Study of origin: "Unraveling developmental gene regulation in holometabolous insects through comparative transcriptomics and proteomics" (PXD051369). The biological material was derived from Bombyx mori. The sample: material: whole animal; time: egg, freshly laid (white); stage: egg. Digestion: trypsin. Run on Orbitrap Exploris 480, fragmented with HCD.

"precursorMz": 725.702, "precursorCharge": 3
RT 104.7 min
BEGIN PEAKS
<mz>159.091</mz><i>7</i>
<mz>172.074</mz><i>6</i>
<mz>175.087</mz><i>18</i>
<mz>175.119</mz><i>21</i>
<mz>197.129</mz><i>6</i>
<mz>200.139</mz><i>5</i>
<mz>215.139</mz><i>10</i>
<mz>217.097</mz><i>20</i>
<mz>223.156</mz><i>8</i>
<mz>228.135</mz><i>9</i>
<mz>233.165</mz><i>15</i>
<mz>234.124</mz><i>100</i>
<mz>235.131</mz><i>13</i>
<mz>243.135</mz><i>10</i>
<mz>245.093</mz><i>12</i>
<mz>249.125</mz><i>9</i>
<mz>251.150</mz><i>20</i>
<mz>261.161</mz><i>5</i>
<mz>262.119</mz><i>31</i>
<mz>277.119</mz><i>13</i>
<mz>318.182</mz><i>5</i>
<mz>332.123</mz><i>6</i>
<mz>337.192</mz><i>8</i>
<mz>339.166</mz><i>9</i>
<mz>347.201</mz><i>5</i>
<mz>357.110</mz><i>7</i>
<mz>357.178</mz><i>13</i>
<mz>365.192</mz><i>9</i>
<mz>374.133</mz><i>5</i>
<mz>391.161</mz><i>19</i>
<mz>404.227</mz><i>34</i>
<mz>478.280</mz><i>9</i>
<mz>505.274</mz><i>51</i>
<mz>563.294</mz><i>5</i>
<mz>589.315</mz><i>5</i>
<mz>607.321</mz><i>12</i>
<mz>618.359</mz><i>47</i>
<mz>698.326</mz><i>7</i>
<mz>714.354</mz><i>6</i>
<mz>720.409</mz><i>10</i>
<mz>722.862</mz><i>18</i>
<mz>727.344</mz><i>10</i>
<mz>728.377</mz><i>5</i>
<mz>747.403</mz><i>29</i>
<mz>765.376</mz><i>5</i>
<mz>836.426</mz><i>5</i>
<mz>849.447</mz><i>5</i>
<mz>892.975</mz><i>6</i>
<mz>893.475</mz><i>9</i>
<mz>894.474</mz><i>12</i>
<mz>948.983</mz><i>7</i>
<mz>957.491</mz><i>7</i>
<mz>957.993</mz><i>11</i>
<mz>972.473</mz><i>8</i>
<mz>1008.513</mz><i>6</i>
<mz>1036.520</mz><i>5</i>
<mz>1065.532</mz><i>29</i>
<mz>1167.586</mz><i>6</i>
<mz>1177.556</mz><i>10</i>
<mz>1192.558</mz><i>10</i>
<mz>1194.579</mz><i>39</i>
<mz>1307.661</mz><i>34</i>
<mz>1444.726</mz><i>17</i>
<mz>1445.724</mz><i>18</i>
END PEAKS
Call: NFELNIHLEGNFELTGATR, probability 99%
Modifications: none
Elemental formula: C96H147N27O31
Intensity explained: 79%
Cleavages seen: 15 of 18
Observed mass: 2174.084 Da
Residues whose order the peaks leave open: N1-F2, N5-I6, A17-T18
Peak assignments:
BEGIN PEAKS
<mz>159.091</mz><i>7</i> none
<mz>172.074</mz><i>6</i> none
<mz>175.087</mz><i>18</i> none
<mz>175.119</mz><i>21</i> y1
<mz>197.129</mz><i>6</i> int(LT-H2O)
<mz>200.139</mz><i>5</i> int(LN-CO)
<mz>215.139</mz><i>10</i> int(LT)
<mz>217.097</mz><i>20</i> none
<mz>223.156</mz><i>8</i> int(IH-CO)
<mz>228.135</mz><i>9</i> int(LN)
<mz>233.165</mz><i>15</i> none
<mz>234.124</mz><i>100</i> a2
<mz>235.131</mz><i>13</i> none
<mz>243.135</mz><i>10</i> int(EL)
<mz>245.093</mz><i>12</i> b2-NH3
<mz>249.125</mz><i>9</i> int(FE-CO)
<mz>251.150</mz><i>20</i> int(IH)
<mz>261.161</mz><i>5</i> none
<mz>262.119</mz><i>31</i> b2
<mz>277.119</mz><i>13</i> int(FE)
<mz>318.182</mz><i>5</i> none
<mz>332.123</mz><i>6</i> none
<mz>337.192</mz><i>8</i> none
<mz>339.166</mz><i>9</i> int(ELN-H2O)
<mz>347.201</mz><i>5</i> y3
<mz>357.110</mz><i>7</i> none
<mz>357.178</mz><i>13</i> int(ELN)
<mz>365.192</mz><i>9</i> int(NIH)
<mz>374.133</mz><i>5</i> b3-NH3
<mz>391.161</mz><i>19</i> b3
<mz>404.227</mz><i>34</i> y4
<mz>478.280</mz><i>9</i> int(LNIH)
<mz>505.274</mz><i>51</i> y5
<mz>563.294</mz><i>5</i> none
<mz>589.315</mz><i>5</i> none
<mz>607.321</mz><i>12</i> none
<mz>618.359</mz><i>47</i> y6
<mz>698.326</mz><i>7</i> none
<mz>714.354</mz><i>6</i> b6-NH3
<mz>720.409</mz><i>10</i> none
<mz>722.862</mz><i>18</i> y13^2
<mz>727.344</mz><i>10</i> none
<mz>728.377</mz><i>5</i> none
<mz>747.403</mz><i>29</i> y7
<mz>765.376</mz><i>5</i> none
<mz>836.426</mz><i>5</i> y15^2
<mz>849.447</mz><i>5</i> none
<mz>892.975</mz><i>6</i> y16^2
<mz>893.475</mz><i>9</i> y16^2 M+1
<mz>894.474</mz><i>12</i> y8
<mz>948.983</mz><i>7</i> y17-NH3^2
<mz>957.491</mz><i>7</i> y17^2
<mz>957.993</mz><i>11</i> y17^2 M+1
<mz>972.473</mz><i>8</i> none
<mz>1008.513</mz><i>6</i> y9
<mz>1036.520</mz><i>5</i> none
<mz>1065.532</mz><i>29</i> y10
<mz>1167.586</mz><i>6</i> b10
<mz>1177.556</mz><i>10</i> y11-NH3
<mz>1192.558</mz><i>10</i> none
<mz>1194.579</mz><i>39</i> y11
<mz>1307.661</mz><i>34</i> y12
<mz>1444.726</mz><i>17</i> y13
<mz>1445.724</mz><i>18</i> y13 M+1
END PEAKS